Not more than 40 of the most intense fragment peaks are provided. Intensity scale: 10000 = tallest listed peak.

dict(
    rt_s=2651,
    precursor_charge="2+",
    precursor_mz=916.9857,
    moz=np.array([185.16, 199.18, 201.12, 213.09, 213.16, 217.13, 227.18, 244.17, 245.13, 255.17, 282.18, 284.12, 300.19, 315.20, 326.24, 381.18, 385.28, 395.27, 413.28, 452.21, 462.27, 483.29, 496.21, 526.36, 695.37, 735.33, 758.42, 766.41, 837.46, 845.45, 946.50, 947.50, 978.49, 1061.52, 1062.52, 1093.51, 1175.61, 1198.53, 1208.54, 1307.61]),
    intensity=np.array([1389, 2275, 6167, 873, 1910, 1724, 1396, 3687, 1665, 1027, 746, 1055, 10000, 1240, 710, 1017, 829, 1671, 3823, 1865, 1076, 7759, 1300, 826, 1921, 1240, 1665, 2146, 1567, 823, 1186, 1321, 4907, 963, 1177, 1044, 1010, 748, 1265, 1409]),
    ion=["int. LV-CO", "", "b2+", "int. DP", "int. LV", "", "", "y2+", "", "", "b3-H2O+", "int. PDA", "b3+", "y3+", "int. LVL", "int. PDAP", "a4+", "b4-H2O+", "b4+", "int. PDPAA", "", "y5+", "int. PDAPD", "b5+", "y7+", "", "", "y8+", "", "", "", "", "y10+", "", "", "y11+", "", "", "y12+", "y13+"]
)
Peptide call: SLVLIVDDPDAPDPAAPK
Conf.: very strong
Mods: none | Formula: C82H133N19O28 | Mass error: +0.1 ppm | Explained intensity: 74% | Cleavages seen: 12 of 17 | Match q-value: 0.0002 | Organism: Chlorobaculum tepidum | Precursor neutral mass: 1831.957 Da
Likely interfering peptide: LLDESQSGKWDTIVLDTSPTGNTLR (3+), giving b2+ = 227.18, y7+ = 758.42, y8+ = 845.45, y9+ = 946.50, y10+ = 1061.52

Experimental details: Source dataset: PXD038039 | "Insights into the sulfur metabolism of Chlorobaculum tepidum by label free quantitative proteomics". The sample analysed here came from Chlorobaculum tepidum TLS. Proteolysis: trypsin. The fragmentation method was HCD.